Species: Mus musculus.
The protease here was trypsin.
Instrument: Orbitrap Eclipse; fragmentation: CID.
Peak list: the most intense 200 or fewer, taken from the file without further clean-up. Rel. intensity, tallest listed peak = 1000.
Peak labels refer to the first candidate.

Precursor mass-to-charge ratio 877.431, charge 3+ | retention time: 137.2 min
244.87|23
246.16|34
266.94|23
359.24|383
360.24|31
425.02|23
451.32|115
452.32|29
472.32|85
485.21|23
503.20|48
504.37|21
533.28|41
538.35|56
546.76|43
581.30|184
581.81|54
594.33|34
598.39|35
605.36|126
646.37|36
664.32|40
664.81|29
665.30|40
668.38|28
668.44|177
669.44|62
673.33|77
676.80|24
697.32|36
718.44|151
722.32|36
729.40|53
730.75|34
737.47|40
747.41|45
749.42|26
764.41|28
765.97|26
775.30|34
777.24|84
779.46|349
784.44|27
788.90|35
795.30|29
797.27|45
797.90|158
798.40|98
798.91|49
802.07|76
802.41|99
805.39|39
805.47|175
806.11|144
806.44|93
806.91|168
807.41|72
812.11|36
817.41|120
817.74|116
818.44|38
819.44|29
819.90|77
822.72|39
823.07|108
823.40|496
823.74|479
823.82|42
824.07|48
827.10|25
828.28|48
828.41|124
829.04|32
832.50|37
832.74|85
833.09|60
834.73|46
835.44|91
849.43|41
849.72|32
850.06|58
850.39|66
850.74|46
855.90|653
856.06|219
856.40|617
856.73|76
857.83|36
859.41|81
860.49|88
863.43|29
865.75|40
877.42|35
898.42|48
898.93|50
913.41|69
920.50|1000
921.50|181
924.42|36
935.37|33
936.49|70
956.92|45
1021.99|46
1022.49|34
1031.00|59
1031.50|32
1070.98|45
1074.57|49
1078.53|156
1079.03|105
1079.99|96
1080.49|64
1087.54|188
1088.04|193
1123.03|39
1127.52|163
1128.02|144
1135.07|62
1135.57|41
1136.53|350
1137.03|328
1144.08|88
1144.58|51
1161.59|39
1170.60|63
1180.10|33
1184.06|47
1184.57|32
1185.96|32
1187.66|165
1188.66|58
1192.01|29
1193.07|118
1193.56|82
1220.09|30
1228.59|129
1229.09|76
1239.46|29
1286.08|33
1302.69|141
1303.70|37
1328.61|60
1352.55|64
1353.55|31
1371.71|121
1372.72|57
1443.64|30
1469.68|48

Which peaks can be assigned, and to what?
246.16 y2+ +AR; 359.24 y3+ +L; 472.32 y4+ +I; 668.44 y6+ +PV; 835.44 y7+ +S(+79.97); 936.49 y8+ +T; 1161.59 y10+ +PQ; 581.30 y10++; 1328.61 y11+ +S(+79.97); 664.81 y11++; 1443.64 y12+ +D; 722.32 y12++; 855.90 y15++ +PGL; 913.41 y16++ +D; 956.92 y17++ +S; 605.36 b3+ +(+304.21)-NSV; 718.44 b4+ +L; 805.47 b5+ +S; 920.50 b6+ +D; 1074.57 b8+ +PG; 1187.66 b9+ +L; 1302.69 b10+ +D; 1469.68 b11+ +S(+79.97); 737.47 y7-H3PO4+; 673.33 y12-H3PO4++; 806.91 y15-H3PO4++; 1371.71 b11-H3PO4+; 360.24 y3+ M+1; 581.81 y10++ M+1; 665.30 y11++ M+1; 669.44 y6+ M+1; 807.41 y15-H3PO4++ M+1; 856.40 y15++ M+1; 921.50 b6+ M+1; 1188.66 b9+ M+1; 1303.70 b10+ M+1; 1372.72 b11-H3PO4+ M+1

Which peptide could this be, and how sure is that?
(+304.21)-NSVLSDPGLDS(+79.97)PQTS(+79.97)PVILAR [99%]

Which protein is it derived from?
Rho guanine nucleotide exchange factor 11 (Arhgef11, Q68FM7), residues 281 to 301.

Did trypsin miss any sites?
Missed sites: 0.

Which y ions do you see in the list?
y2, y3, y4, y6, y7, y8, y10, y11, y12, y15, y16 and y17.

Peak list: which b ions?
b3, b4, b5, b6, b8, b9, b10 and b11.